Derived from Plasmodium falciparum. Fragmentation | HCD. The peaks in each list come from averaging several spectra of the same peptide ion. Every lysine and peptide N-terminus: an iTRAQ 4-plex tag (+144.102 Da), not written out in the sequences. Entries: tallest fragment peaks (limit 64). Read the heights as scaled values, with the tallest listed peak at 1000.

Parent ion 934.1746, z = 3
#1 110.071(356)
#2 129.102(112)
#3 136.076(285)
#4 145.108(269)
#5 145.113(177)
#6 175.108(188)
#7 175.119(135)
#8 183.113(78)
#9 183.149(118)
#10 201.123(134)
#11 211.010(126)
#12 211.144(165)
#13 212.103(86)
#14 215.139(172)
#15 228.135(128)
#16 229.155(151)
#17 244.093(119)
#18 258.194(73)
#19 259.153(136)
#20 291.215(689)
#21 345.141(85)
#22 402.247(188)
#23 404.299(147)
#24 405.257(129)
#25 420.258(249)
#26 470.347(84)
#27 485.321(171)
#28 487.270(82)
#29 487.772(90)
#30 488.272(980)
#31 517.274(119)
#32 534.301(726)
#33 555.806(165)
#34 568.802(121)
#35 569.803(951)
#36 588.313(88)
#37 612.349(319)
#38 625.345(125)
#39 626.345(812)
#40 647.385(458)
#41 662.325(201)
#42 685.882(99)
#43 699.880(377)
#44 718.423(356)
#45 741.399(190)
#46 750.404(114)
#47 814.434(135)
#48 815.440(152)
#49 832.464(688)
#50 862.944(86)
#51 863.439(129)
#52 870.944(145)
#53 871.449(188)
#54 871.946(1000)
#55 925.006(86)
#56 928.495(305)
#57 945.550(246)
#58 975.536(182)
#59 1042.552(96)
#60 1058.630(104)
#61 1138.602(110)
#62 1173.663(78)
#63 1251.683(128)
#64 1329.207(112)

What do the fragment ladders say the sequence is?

A precursor at m/z 934.1746 with charge 3+ means a neutral mass of 2799.502 Da.

y series, reading in from the C-terminus, initial value water plus a proton (19.018):
y1 291.215: +272.197 = K(+144.10)
y2 420.258: +129.043 = E
y3 534.301: +114.043 = N
y4 647.385: +113.084 = L/I
y5 718.423: +71.038 = A
y6 832.464: +114.041 = N
y7 945.550: +113.086 = L/I
y8 1058.630: +113.080 = L/I
y9 1173.663: +115.033 = D
Remaining mass between the last y ion and MH+: 1626.85 = a gap, left open

b series, read from the N-terminus, starting from a proton (1.007):
b1 259.153: +258.146 = N with the terminal +144.10
b(n) 588.313: +329.160 = a gap, left open
b(n) 975.536: +387.223 = perhaps D + K(+144.10) (order unknown)
b(n) 1138.602: +163.066 = Y
b(n) 1251.683: +113.081 = L/I

From b 1251.683, y 1173.663 and the neutral mass: 376.17 = a gap, left open

Together the steps give N[329.160][387.223]YL[376.17]DLLNALNEK, with each open stretch written as its mass. L = Leu or Ile.

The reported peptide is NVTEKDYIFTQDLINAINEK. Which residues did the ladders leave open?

Gap 329.160 -> VTE (329.159)
Gap 387.223 -> K[iTRAQ4plex]D (387.224)
Gap 376.17 -> FTQ (376.175)
Calculated mass 2799.502 Da; observed 2799.502 Da.

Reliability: firm
Labelled peaks:
  136.076 imm(Y)
  145.108 cleaved tag
  183.113 int. VT-H2O
  201.123 int. VT
  228.135 int. IN
  244.093 int. QD
  259.153 b1
  291.215 y1
  345.141 int. TQD
  402.247 y2-H2O
  420.258 y2
  488.272 b6++
  517.274 y3-NH3
  534.301 y3
  569.803 b7++
  588.313 b4
  626.345 b8++
  647.385 y4
  699.880 b9++
  718.423 y5
  741.399 b10-H2O++
  750.404 b10++
  814.434 b11++
  815.440 y6-NH3
  832.464 y6
  862.944 b12-H2O++
  863.439 b12-NH3++
  871.946 b12++
  928.495 b13++
  945.550 y7
  975.536 b6
  1058.630 y8
  1138.602 b7
  1173.663 y9
  1251.683 b8